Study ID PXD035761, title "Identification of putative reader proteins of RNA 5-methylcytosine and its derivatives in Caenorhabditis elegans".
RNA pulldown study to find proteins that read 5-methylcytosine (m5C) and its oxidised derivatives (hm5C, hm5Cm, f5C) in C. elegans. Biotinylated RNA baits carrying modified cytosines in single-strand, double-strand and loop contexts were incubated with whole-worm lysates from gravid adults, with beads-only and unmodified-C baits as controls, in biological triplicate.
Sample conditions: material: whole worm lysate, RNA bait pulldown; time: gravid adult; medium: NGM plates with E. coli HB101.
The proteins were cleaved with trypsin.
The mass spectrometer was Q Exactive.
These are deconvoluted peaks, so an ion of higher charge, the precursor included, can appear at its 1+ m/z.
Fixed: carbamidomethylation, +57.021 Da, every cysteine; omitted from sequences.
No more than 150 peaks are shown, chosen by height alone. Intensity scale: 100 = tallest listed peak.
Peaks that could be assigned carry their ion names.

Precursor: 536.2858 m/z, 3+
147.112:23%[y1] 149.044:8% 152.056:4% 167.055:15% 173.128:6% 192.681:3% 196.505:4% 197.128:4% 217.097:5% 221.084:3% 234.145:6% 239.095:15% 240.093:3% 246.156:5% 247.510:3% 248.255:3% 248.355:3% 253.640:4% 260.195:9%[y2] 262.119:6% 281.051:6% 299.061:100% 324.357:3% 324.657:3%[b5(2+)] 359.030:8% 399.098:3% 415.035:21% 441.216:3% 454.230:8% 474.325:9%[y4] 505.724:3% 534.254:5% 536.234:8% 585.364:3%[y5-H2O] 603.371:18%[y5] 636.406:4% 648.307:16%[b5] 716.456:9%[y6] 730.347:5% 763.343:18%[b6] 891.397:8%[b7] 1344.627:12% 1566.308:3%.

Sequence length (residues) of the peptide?
Number of residues: 13.

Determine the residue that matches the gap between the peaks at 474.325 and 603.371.
The separation is 129.046, consistent with glutamate (E) at residue mass 129.043.

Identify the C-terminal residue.
Residue: lysine (K).

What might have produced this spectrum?
VRDYNDQIELTLK
Match probability: 99%

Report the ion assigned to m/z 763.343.
m/z 763.343 represents b6, namely the first 6 residues (VRDYND), charge 1+.

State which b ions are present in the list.
b5, b6 and b7.